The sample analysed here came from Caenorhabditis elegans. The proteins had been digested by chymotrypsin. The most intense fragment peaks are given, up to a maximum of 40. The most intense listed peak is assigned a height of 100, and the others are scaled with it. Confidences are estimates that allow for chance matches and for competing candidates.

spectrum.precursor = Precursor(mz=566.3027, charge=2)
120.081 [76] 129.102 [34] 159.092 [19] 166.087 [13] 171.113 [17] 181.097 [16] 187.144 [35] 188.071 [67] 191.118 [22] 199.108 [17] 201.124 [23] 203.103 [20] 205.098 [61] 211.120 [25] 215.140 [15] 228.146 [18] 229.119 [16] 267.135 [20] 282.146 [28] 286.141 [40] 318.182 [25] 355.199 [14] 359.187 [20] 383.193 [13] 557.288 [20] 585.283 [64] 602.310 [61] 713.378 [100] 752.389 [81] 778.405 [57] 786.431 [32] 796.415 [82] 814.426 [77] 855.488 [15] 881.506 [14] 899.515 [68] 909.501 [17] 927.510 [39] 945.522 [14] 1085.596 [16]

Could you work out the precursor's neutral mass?
A neutral mass of 1130.591 Da follows from (m/z − 1.00728) × 2.

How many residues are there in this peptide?
Number of residues: 9.

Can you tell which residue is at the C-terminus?
Tryptophan [W].

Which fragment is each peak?
y1 +W = 205.098 | y2 +L = 318.182 | b2 +AR = 228.146 | b3 +M = 359.187 | b5 +PE = 585.283 | b6 +K = 713.378 | b7 +T = 814.426 | b8 +L = 927.510 | b2-NH3 = 211.120 | b7-H2O = 796.415 | b8-H2O = 909.501 | a5 = 557.288 | a7 = 786.431 | a8 = 899.515 | internal-TL-CO = 187.144 | internal-TL = 215.140 | internal-PEK = 355.199 | imm. W = 159.092

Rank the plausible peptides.
ARMPEKTLW
Certainty: 99%
Not ruled out: nothing close

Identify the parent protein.
Large ribosomal subunit protein eL19 (rpl-19, O02639), residues 87 to 95.

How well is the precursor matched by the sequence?
The m/z should be 566.3026 in theory, so the error is +0.2 ppm.

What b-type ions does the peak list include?
b2, b3, b5, b6, b7 and b8.